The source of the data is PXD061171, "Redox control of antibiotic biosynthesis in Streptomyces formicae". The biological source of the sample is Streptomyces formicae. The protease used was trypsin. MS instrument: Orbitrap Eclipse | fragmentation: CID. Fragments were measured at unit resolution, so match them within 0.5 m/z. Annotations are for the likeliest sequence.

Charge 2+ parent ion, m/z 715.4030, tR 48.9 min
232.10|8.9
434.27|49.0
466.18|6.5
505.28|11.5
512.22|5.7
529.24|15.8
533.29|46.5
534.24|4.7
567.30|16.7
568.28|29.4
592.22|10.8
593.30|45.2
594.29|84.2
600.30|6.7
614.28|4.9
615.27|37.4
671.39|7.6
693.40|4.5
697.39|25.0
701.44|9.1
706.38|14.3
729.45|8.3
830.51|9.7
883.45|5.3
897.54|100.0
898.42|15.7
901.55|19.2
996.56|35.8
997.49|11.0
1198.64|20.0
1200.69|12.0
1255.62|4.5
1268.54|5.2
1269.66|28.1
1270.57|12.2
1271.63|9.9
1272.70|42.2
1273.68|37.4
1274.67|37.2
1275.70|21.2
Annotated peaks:
897.54 → y9
434.27 → b1
533.29 → b2
996.56 → y10
1198.64 → b9
901.55 → b6
529.24 → y5
898.42 → y9 isotope
706.38 → parent-H2O 2+
505.28 → a2
997.49 → y10 isotope
830.51 → b5
701.44 → y7 or a4
232.10 → y2
729.45 → b4
600.30 → y6
512.22 → y5-NH3
883.45 → b6-H2O
534.24 → b2 isotope
1255.62 → b10
Best match: [TMTpro]-EVPVTAPAEGR - confident, 99%
Chemical formula: C56[13C]7H105N15[15N]2O20
Monoisotopic mass: 1428.7897 Da
Explained intensity: 46%
Source protein: Oxidoreductase YncB (KY5_2485c, A0A291Q7N2)
Organism: Streptomyces formicae
Neutral mass: 1428.791 Da
Order taken from the database: P3-V4, P7-E9